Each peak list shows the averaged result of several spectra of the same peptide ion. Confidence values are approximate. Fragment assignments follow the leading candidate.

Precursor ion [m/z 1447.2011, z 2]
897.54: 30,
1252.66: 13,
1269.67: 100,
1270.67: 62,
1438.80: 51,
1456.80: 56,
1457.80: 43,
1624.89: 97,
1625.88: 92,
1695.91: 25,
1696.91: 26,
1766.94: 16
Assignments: [(1456.80, "y14"), (1624.89, "y16 +PA"), (1695.91, "y17 +A"), (1766.94, "y18 +A"), (897.54, "b9"), (1269.67, "b13"), (1252.66, "b13-NH3"), (1270.67, "b13 isotope"), (1457.80, "y14 isotope"), (1625.88, "y16 isotope"), (1696.91, "y17 isotope")]
Proposed sequence: KEEAEPAAATEAAPAPAETPSEAAVVEEK - 60%

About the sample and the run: The sample was prepared from Zea mays. Note that fragmentation was by HCD. The fragment scans are low resolution (about ±0.5 m/z).